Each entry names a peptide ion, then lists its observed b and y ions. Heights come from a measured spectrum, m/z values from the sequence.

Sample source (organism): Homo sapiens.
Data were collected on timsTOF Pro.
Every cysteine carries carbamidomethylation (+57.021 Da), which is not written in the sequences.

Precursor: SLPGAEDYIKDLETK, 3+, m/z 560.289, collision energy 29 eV
| 248.160 | 39 | "y2"
| 367.208 | 60 | "y6(2+)"
| 377.203 | 100 | "y3"
| 490.287 | 41 | "y4"
| 555.277 | 66 | "b6"
| 605.314 | 88 | "y5"
| 627.317 | 70 | "y10(2+)"
| 662.835 | 99 | "y11(2+)"
| 691.346 | 76 | "y12(2+)"
| 716.354 | 30 | "b13(2+)"
| 733.409 | 17 | "y6"
| 739.872 | 61 | "y13(2+)"
| 846.493 | 38 | "y7"
| 1009.556 | 24 | "y8"
| 1074.547 | 59 | "b10"
| 1124.583 | 55 | "y9"
| 1253.626 | 12 | "y10"
| 1381.685 | 29 | "y12"

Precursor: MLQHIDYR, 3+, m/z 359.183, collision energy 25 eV
| 338.182 | 100 | "y2"
| 453.209 | 31 | "y3"
| 566.293 | 6 | "y4"
| 703.352 | 41 | "y5"
| 831.411 | 6 | "y6"

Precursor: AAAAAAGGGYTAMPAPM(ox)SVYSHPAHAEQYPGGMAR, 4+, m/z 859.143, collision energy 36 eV
| 356.193 | 75 | "b5"
| 427.230 | 22 | "b6"
| 588.292 | 63 | "y6"
| 598.294 | 41 | "b9"
| 692.825 | 100 | "y13(2+)"
| 862.405 | 42 | "b11"
| 933.443 | 61 | "b12"
| 1008.457 | 43 | "y9"
| 1064.483 | 23 | "b13"
| 1101.496 | 75 | "y20(2+)"
| 1178.036 | 9 | "b25(2+)"

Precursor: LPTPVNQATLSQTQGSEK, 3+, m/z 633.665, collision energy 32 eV
| 312.192 | 29 | "b3"
| 363.187 | 59 | "y3"
| 420.209 | 57 | "y4"
| 489.249 | 56 | "y9(2+)"
| 508.313 | 59 | "b5"
| 539.772 | 67 | "y10(2+)"
| 548.267 | 54 | "y5"
| 622.356 | 51 | "b6"
| 649.315 | 88 | "y6"
| 750.414 | 79 | "b7"
| 777.374 | 52 | "y7"
| 794.402 | 100 | "y15(2+)"
| 821.452 | 80 | "b8"
| 864.406 | 51 | "y8"
| 922.499 | 61 | "b9"
| 977.490 | 50 | "y9"
| 1035.583 | 42 | "b10"
| 1078.537 | 56 | "y10"

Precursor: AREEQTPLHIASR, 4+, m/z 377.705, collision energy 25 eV
| 228.146 | 79 | "b2"
| 333.188 | 82 | "y3"
| 348.711 | 85 | "y6(2+)"
| 397.238 | 100 | "y7(2+)"
| 446.272 | 89 | "y4"
| 486.231 | 59 | "b4"
| 583.331 | 34 | "y5"
| 614.289 | 42 | "b5"
| 696.415 | 63 | "y6"
| 793.468 | 64 | "y7"

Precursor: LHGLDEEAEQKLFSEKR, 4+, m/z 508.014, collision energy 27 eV
| 303.214 | 100 | "y2"
| 519.289 | 98 | "y4"
| 536.283 | 52 | "b5"
| 582.822 | 83 | "y9(2+)"
| 665.325 | 73 | "b6"
| 666.357 | 90 | "y5"
| 682.862 | 91 | "y11(2+)"
| 779.441 | 93 | "y6"
| 794.368 | 30 | "b7"

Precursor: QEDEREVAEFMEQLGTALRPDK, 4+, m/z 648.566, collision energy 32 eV
| 258.108 | 45 | "b2"
| 350.211 | 48 | "y6(2+)"
| 359.193 | 20 | "y3"
| 373.135 | 24 | "b3"
| 400.735 | 52 | "y7(2+)"
| 429.246 | 41 | "y8(2+)"
| 485.788 | 84 | "y9(2+)"
| 515.294 | 21 | "y4"
| 543.739 | 54 | "b9(2+)"
| 614.338 | 41 | "y11(2+)"
| 617.273 | 40 | "b10(2+)"
| 628.378 | 28 | "y5"
| 658.279 | 27 | "b5"
| 679.858 | 72 | "y12(2+)"
| 682.793 | 24 | "b11(2+)"
| 699.415 | 100 | "y6"
| 753.393 | 72 | "y13(2+)"
| 800.462 | 50 | "y7"
| 853.433 | 42 | "y15(2+)"
| 857.484 | 60 | "y8"
| 886.390 | 32 | "b7"
| 957.427 | 12 | "b8"
| 967.488 | 23 | "y17(2+)"
| 970.568 | 28 | "y9"
| 1086.470 | 24 | "b9"
| 1098.627 | 9 | "y10"
| 1233.538 | 15 | "b10"

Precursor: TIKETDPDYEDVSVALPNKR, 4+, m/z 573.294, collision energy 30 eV
| 417.257 | 14 | "y3"
| 442.769 | 58 | "y8(2+)"
| 450.719 | 57 | "b8(2+)"
| 514.310 | 75 | "y4"
| 549.817 | 66 | "y10(2+)"
| 573.324 | 41 | "b5"
| 614.338 | 86 | "y11(2+)"
| 627.394 | 82 | "y5"
| 688.351 | 54 | "b6"
| 695.870 | 44 | "y12(2+)"
| 698.431 | 8 | "y6"
| 753.383 | 87 | "y13(2+)"
| 796.870 | 85 | "b14(2+)"
| 797.499 | 48 | "y7"
| 801.910 | 78 | "y14(2+)"
| 884.531 | 100 | "y8"
| 900.431 | 15 | "b8"
| 983.600 | 46 | "y9"